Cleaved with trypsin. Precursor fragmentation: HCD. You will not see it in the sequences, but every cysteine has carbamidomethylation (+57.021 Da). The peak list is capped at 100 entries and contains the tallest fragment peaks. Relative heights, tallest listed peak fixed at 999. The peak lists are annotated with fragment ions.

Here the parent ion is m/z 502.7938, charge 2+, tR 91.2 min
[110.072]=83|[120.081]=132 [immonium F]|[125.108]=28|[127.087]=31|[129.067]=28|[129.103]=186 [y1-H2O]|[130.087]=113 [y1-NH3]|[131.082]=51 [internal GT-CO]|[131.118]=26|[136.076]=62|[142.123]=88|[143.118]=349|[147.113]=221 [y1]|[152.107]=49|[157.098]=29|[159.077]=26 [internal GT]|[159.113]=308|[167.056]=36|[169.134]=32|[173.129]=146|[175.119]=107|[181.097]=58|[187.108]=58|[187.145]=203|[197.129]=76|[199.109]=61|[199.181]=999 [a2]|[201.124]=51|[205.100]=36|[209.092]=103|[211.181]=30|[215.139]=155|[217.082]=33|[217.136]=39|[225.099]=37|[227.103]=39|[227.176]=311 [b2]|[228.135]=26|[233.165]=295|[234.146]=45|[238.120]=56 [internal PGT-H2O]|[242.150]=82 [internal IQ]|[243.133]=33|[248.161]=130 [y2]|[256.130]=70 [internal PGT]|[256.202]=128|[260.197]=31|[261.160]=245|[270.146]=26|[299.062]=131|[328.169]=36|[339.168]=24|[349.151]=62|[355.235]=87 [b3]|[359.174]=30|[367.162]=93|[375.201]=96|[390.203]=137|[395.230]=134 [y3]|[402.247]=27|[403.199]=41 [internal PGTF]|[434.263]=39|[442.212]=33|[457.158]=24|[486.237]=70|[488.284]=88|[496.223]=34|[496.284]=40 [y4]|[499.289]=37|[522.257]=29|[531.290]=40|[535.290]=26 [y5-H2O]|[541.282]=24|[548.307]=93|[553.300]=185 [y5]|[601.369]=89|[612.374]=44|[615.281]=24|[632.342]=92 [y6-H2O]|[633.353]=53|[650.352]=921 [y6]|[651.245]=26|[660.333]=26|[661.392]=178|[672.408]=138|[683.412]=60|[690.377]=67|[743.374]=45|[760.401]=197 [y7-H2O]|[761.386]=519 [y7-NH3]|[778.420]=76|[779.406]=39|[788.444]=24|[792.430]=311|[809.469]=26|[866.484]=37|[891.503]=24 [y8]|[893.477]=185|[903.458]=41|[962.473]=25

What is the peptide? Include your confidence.
- LIQPGTFTK - very strong, 99%

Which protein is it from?
Shugoshin 1 (SGO1, Q5FBB7), residues 259 to 267.